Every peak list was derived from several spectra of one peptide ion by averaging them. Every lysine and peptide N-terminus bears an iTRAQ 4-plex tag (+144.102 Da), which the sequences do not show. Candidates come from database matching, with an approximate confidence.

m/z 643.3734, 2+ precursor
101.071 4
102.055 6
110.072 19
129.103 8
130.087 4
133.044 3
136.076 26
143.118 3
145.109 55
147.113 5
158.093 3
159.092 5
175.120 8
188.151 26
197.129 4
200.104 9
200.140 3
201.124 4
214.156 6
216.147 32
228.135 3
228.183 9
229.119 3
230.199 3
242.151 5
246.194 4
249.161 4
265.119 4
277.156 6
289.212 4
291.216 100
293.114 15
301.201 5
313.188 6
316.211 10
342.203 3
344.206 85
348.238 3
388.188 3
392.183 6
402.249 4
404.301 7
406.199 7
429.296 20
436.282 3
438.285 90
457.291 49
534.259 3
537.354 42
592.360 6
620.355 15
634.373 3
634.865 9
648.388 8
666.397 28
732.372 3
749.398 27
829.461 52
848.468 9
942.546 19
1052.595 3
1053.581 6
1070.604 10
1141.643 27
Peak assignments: 291.216 y1 | 438.285 y2 | 537.354 y3 | 666.397 y4 | 829.461 y5 | 942.546 y6 | 1070.604 y7 | 216.147 b1 | 344.206 b2 | 457.291 b3 | 620.355 b4 | 749.398 b5 | 848.468 b6 | 648.388 y4-H2O | 1052.595 y7-H2O | 1053.581 y7-NH3 | 732.372 b5-NH3 | 188.151 a1 | 316.211 a2 | 429.296 a3 | 592.360 a4 | 634.373 precursor-H2O++ | 634.865 precursor-NH3++ | 201.124 internal EV-CO | 214.156 internal QI-CO | 229.119 internal EV | 242.151 internal QI | 249.161 internal IY-CO | 265.119 internal YE-CO | 277.156 internal IY | 293.114 internal YE | 388.188 internal IYE-H2O | 392.183 internal YEV | 406.199 internal IYE | 534.259 internal QIYE | 101.071 imm(Q) | 102.055 imm(E) | 136.076 imm(Y) | 145.109 cleaved tag
Peptide matches: {"AQIYEVFK": "99%"}
Formula: C56[13C]6H96N12[15N]2O15; Calculated monoisotopic mass: 1284.7322 Da; Bond coverage: 7 of 7; Stretches of unproven order: none

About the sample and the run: This sample is of Plasmodium falciparum origin. Fragmentation was done with HCD.